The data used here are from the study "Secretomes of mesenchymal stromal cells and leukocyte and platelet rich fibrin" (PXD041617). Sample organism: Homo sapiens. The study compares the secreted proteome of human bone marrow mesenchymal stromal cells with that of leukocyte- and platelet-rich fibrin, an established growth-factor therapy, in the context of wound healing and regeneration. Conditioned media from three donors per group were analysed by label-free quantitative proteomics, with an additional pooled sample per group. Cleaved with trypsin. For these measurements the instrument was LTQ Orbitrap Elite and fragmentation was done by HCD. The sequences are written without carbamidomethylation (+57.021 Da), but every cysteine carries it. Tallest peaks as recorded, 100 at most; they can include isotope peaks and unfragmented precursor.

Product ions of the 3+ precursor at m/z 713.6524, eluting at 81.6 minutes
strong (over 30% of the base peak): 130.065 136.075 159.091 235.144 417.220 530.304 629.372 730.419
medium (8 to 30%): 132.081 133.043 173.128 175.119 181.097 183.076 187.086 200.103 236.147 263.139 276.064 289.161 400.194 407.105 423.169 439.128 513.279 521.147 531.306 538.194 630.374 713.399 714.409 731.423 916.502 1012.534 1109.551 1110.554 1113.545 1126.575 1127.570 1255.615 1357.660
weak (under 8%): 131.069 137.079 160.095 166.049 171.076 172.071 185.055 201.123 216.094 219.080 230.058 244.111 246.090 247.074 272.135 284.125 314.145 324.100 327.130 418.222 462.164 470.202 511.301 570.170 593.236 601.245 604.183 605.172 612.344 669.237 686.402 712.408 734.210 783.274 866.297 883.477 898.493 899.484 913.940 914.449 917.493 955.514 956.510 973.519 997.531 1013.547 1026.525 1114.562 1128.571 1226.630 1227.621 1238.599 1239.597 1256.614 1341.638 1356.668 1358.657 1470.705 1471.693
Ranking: none found